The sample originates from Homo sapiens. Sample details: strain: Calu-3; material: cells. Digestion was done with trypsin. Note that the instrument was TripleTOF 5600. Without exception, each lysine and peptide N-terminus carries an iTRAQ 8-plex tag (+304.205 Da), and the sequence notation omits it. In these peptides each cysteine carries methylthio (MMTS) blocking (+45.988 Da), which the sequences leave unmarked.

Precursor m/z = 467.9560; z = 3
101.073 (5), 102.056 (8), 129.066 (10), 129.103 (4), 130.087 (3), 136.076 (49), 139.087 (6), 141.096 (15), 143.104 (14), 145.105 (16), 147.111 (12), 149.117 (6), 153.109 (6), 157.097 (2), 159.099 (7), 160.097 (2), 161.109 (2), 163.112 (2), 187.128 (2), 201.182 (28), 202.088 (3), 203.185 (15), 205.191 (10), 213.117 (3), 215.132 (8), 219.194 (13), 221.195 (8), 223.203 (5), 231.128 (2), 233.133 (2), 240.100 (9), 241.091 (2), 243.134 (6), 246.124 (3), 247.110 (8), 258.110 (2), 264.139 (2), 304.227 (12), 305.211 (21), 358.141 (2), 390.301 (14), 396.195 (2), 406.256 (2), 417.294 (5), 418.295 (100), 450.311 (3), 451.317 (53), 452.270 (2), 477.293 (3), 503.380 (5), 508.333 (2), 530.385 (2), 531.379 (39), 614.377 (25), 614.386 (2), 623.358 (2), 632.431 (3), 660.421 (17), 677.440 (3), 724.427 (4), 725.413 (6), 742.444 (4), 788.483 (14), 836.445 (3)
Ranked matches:
* LLDAAYK (prob. 60%)
* LAAEVYK (prob. 15%)
Neutral mass: 1400.846 Da
Peak annotations under the best match:
136.076	Imm-Y
258.110	int(DAA)
305.211	cleaved tag
390.301	a1
418.295	b1
451.317	y1
503.380	a2
531.379	b2
614.377	y2
788.483	b5